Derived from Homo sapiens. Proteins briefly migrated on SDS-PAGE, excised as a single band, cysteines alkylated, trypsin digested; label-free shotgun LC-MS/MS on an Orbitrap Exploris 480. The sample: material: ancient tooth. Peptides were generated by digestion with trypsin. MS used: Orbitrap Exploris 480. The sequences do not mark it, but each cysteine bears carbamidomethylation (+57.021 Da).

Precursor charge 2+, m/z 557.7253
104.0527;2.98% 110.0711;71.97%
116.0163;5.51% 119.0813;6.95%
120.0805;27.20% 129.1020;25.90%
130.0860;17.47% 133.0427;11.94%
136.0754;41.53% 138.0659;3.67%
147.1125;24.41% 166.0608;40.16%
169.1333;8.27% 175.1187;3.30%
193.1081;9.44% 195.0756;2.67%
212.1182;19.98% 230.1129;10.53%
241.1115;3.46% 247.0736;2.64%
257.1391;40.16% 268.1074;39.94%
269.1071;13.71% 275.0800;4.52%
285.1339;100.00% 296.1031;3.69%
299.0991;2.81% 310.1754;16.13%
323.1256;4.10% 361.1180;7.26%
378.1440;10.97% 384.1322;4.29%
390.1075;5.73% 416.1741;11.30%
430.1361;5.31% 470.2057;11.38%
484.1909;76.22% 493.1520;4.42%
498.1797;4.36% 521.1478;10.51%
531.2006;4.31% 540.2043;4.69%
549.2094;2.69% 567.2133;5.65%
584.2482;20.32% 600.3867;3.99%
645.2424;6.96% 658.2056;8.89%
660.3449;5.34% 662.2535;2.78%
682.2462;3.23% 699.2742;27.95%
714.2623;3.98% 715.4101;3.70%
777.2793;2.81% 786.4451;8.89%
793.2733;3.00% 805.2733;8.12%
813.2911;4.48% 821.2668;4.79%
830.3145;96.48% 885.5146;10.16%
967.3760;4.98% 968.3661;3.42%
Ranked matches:
1. FHMDNCYK, 0.99
Modifications: only the fixed ones
Molecular formula: C48H67N13O14S2
Calculated mass: 1113.4372 Da
Precursor error: -1.0 ppm
Backbone bonds with an ion: 7 of 7
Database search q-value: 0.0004
Protein: Xanthine dehydrogenase/oxidase (XDH, P47989)
Organism: Homo sapiens
Observed mass: 1113.436 Da
Termini: one end was not made by the enzyme
Residues the ladder does not order: none
Fragment annotation:
ion	m/z
Imm-M	104.05
Imm-H	110.07
Imm-F	120.08
y_1-H2O	129.10
y_1-NH3	130.09
Imm-C(cam)	133.04
Imm-Y	136.08
y_1	147.11
internal HM-CO	241.11
internal MD	247.07
a_2	257.14
internal HM	269.11
internal NC	275.08
b_2	285.13
y_2	310.18
b_5 2+	323.13
internal MDN	361.12
internal HMD	384.13
internal DNC	390.11
b_3	416.17
y_3	470.21
y_7 2+	484.19
internal MDNC	521.15
b_4	531.20
prec-NH3 2+	549.21
y_4	584.25
b_5	645.24
y_5-NH3	682.25
y_5	699.27
a_6	777.28
b_6	805.27
y_6-NH3	813.29
y_6	830.31
y_7	967.38